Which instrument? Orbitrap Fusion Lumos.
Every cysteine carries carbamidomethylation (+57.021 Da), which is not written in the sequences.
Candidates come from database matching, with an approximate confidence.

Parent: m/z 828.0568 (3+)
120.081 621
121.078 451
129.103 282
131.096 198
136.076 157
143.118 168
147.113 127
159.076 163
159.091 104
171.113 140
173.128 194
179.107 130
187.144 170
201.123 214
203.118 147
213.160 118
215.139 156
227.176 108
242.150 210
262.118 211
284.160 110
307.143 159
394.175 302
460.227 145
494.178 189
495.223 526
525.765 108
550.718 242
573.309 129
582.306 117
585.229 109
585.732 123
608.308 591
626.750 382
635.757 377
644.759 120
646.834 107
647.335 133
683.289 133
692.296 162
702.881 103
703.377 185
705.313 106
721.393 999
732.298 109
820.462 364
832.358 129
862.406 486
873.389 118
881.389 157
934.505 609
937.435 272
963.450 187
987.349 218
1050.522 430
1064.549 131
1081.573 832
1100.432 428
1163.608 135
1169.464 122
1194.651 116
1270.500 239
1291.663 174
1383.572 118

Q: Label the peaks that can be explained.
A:
y1+ +K: 147.113
y2+ +C: 307.143
y3+ +S: 394.175
y4+ +T: 495.223
y5+ +L: 608.308
y6+ +L: 721.393
y7+ +V: 820.462
y8+ +N: 934.505
y9+ +F: 1081.573
y10+ +L: 1194.651
b2+ +TG: 159.076
b9+: 987.349
b9++: 494.178
b10+ +L: 1100.432
b10++: 550.718
b12++ +ST: 644.759
b16++: 881.389
y1-H2O+: 129.103
y6-H2O+: 703.377
y9-NH3+: 1064.549
b11-H2O+: 1169.464
b11-H2O++: 585.229
b12-H2O+: 1270.500
b12-H2O++: 635.757
b13-H2O+: 1383.572
b13-H2O++: 692.296
LS-CO internal: 173.128
TL-CO internal: 187.144
LS internal: 201.123
VL internal: 213.160
TL internal: 215.139
LL internal: 227.176
FN internal: 262.118
immonium F: 120.081
b11-H2O++ iso1: 585.732

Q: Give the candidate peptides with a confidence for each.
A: TGEDDCHTALSTLFNVLLTSCK
How sure: high

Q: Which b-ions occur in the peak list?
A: b2, b9, b10, b12 and b16.

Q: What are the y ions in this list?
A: y1, y2, y3, y4, y5, y6, y7, y8, y9 and y10.

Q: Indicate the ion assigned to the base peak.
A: The ion y6+ accounts for m/z 721.393: the last 6 residues (LLTSCK), charge 1+.